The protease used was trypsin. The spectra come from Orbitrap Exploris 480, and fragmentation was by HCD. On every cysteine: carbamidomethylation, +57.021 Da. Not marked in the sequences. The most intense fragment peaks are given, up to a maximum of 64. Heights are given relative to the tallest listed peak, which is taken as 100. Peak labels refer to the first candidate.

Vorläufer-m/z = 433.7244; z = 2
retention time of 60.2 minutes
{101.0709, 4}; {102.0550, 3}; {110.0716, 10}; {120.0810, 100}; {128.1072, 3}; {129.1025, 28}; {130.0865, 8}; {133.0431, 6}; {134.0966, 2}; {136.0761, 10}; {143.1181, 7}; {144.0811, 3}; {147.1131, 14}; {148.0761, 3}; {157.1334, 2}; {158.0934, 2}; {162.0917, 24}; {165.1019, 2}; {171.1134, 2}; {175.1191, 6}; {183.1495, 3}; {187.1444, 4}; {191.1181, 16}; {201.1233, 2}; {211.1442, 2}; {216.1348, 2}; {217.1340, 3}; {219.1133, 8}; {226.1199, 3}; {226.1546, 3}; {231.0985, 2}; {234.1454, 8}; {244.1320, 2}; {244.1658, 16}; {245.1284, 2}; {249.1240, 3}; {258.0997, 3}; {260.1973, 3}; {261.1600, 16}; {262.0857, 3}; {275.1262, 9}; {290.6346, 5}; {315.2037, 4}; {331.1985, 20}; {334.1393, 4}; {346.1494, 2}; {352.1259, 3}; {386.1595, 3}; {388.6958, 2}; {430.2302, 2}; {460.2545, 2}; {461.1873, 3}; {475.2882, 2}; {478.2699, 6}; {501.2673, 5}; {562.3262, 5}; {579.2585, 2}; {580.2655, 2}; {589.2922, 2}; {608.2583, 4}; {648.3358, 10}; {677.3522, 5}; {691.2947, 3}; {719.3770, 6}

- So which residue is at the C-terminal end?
  Residue: lysine (K).

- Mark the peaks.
  m/z 147.1131: y1+
m/z 244.1658: y2+
m/z 315.2037: y3+
m/z 430.2302: y4+
m/z 501.2673: y5+
m/z 648.3358: y6+
m/z 719.3770: y7+
m/z 219.1133: b2+
m/z 129.1025: y1-H2O+
m/z 130.0865: y1-NH3+
m/z 226.1546: y2-H2O+
m/z 191.1181: a2+
m/z 334.1393: internal FAD
m/z 120.0810: immonium F

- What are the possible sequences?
  - FAFADAPK - 99%

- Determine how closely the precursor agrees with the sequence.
  Expected m/z 433.7240; deviation +1.0 ppm.

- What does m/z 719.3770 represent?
  m/z: 719.3770 | Ion: y7+ | Description: the last 7 residues (AFADAPK), charge 1+

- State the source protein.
  Rab-GAP TBC domain-containing protein (101739463, A0A8R2AP14), residues 459 to 466.